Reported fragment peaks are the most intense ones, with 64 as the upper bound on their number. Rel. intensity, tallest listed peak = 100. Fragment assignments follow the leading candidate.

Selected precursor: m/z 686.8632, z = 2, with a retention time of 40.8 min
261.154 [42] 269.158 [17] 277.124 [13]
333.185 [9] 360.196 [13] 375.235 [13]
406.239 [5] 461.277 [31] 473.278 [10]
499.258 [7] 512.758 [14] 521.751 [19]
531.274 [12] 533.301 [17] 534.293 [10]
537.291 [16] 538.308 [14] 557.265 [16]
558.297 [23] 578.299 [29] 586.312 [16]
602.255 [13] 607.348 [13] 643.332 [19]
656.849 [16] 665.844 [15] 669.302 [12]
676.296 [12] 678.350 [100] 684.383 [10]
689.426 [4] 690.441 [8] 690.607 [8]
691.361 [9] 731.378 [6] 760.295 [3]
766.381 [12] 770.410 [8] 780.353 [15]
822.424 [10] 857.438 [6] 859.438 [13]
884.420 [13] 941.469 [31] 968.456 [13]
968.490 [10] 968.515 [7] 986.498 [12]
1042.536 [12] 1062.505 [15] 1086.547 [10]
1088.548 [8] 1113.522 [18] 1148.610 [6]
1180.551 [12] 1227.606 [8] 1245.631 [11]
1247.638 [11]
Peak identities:
b3-H2O	269.158
b5-NH3	499.258
b9 2+	521.751
b10 2+	557.265
y5	607.348
p-NH3 2+	678.350
b7	766.381
y6	770.410
y7	857.438
y9	1086.547
b10	1113.522
y11-NH3	1227.606
Top candidate: KGTTQSYFEALK, almost certain
Modified residues: none; Molecular formula: C62H97N15O20; Error: +6.1 ppm; Intensity explained: 27%; Cleavages seen: 6 of 11; Order not fixed by the main ion series: K1-T3, T4-Q5, F8-E9, L11-K12

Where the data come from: Sample origin: Flavobacterium johnsoniae. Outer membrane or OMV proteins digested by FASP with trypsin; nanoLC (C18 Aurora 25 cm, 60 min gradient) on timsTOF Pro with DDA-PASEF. Recorded for this sample: medium: CYE medium. Digestion was done with trypsin. MS/MS acquired on timsTOF Pro.